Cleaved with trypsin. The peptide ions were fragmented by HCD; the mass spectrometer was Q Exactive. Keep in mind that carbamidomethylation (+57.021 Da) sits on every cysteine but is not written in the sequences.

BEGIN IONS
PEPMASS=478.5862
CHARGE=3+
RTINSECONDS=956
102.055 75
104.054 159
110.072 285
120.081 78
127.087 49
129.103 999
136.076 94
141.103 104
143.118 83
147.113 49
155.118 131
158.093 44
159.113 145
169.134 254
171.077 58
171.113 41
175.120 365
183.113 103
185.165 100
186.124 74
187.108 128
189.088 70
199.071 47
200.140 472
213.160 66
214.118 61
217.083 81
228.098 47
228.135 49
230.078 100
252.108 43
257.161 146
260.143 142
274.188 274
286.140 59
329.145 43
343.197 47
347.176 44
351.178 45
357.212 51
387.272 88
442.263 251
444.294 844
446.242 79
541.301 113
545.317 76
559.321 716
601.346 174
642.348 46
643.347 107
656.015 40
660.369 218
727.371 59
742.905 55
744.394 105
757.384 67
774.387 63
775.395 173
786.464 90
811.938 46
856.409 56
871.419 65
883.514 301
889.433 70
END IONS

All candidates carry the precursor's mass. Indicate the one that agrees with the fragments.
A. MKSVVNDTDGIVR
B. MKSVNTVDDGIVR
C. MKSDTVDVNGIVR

The answer is A, MKSVVNDTDGIVR. The matched b and y ions number 13 for A, 8 for B and 6 for C.

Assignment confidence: 0.99
Peak identities: 175.120 [y1+], 274.188 [y2+], 387.272 [y3+], 444.294 [y4+], 559.321 [y5+], 660.369 [y6+], 775.395 [y7+], 889.433 [y8+], 260.143 [b2+], 347.176 [b3+], 446.242 [b4+], 545.317 [b5+], 774.387 [b7+], 158.093 [y1-NH3+], 257.161 [y2-NH3+], 643.347 [y6-NH3+], 757.384 [y7-H2O+], 871.419 [y8-H2O+], 143.118 [int. GI-CO], 159.113 [int. SV-CO], 171.113 [int. GI], 185.165 [int. IV-CO], 186.124 [int. VN-CO], 187.108 [int. SV], 189.088 [int. DT-CO], 199.071 [int. DT-H2O], 213.160 [int. IV], 214.118 [int. VN], 217.083 [int. DT], 230.078 [int. ND], 286.140 [int. DGI], 329.145 [int. VND], 104.054 [immonium M]